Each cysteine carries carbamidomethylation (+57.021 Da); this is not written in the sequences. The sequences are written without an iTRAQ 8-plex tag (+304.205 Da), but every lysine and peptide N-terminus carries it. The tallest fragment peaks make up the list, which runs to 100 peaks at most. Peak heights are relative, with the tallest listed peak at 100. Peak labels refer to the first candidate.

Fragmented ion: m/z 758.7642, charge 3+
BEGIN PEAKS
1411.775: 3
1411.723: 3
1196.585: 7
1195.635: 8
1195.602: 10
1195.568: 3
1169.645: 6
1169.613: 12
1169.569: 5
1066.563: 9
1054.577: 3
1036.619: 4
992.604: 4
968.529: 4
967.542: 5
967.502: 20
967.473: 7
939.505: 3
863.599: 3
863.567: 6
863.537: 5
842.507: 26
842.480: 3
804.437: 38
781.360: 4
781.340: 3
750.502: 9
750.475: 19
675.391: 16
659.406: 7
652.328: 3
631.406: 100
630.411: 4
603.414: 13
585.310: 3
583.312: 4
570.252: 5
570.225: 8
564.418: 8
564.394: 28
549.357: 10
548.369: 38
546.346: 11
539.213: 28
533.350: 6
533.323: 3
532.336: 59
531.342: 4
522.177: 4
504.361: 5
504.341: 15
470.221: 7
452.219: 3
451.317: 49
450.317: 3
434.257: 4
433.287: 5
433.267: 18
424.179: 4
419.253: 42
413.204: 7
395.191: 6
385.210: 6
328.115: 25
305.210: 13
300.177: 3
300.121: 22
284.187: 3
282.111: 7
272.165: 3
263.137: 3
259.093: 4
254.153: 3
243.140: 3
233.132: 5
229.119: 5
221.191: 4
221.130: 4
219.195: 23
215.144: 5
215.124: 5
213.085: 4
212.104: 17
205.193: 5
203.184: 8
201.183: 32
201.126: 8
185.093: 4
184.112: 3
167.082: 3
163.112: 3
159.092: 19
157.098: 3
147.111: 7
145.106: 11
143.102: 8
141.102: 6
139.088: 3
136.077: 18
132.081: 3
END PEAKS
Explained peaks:
| m/z | ion |
|---|---|
| 159.092 | immonium W |
| 305.210 | intact tag |
| 419.253 | b1 |
| 424.179 | int PNPD |
| 451.317 | y1 |
| 504.341 | a2 |
| 532.336 | b2 |
| 564.394 | y2 |
| 603.414 | a3 |
| 631.406 | b3 |
| 750.475 | y3 |
| 842.507 | b5 |
| 863.567 | y4 |
| 992.604 | y5 |
| 1054.577 | b7 |
| 1169.613 | b8 |
| 1411.723 | b10 |
Leading candidate: NLVPNPDDLELWLK, firm
Modified residues: only the fixed ones; Elemental formula: C91[13C]14H168N24[15N]2O29; Calculated mass: 2273.2881 Da; Precursor error: -7.6 ppm; Matched intensity: 39%; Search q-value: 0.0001
Likely interfering peptide: QLEEYVEIPSDIGITFNVQPK/4 at m/z 757.66, with y2 548.369, b3 675.391, b4 804.437, b5 967.502, b6 1066.563, b7 1195.602

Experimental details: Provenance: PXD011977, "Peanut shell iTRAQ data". The sample under study is from Arachis hypogaea. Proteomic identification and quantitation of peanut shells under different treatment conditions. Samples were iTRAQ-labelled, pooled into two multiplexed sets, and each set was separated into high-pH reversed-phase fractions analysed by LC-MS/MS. Sample details: run type: fraction series; material: shell; extract: high-pH reversed-phase peptide fraction; itraq channels: mixed treatment conditions. Proteins were digested with trypsin. The spectra were recorded on TripleTOF 5600.